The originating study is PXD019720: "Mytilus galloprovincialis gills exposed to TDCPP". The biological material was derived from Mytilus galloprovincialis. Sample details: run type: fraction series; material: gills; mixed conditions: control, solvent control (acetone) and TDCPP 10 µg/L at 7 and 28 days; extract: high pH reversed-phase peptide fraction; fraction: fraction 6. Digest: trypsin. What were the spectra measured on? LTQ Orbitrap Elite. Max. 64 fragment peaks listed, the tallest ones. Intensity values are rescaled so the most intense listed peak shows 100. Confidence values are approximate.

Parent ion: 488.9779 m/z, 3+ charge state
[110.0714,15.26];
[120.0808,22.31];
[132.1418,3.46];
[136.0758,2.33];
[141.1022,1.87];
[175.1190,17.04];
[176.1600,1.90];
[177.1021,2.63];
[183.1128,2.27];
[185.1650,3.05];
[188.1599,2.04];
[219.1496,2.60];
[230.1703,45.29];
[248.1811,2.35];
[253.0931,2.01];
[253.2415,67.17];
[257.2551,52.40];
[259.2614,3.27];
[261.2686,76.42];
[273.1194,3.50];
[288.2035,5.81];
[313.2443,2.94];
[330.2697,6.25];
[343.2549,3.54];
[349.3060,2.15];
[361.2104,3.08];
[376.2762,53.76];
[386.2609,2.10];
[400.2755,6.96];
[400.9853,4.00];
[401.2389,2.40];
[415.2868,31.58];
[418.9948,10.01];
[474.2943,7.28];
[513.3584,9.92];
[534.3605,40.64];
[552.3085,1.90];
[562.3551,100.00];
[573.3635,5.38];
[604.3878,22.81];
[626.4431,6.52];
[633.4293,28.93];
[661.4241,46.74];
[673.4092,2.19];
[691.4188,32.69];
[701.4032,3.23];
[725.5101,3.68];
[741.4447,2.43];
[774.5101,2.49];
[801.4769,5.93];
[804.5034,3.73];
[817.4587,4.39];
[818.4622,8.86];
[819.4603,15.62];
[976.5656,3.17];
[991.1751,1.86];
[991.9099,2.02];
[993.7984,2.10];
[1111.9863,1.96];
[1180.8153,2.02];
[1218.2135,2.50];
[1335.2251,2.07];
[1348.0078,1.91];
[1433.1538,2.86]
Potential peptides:
* K[+229.1629]GFVLSDIK[+229.1629], probability 0.95
PTMs: a TMT 6/10/11-plex tag on K1 and a TMT 6/10/11-plex tag on K9; Chemical formula: C63[13C]8H119N13[15N]2O17; Monoisotopic mass: 1463.9117 Da; Precursor mass error: +0.1 ppm; Intensity explained: 53%; Bonds covered: 7 of 8; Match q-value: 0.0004; Order not fixed by the main ion series: K1-G2
Peak assignments:
| m/z | ion |
|---|---|
| 562.3551 | b3 |
| 376.2762 | y1 |
| 661.4241 | b4 |
| 230.1703 | cleaved tag |
| 534.3605 | a3 |
| 691.4188 | y4 |
| 415.2868 | b2 |
| 633.4293 | a4 |
| 604.3878 | y3 |
| 120.0808 | imm(F) |
| 330.2697 | a1 |
| 804.5034 | y5 |
| 976.5656 | b7 |
| 774.5101 | b5 |
| 673.4092 | y4-H2O |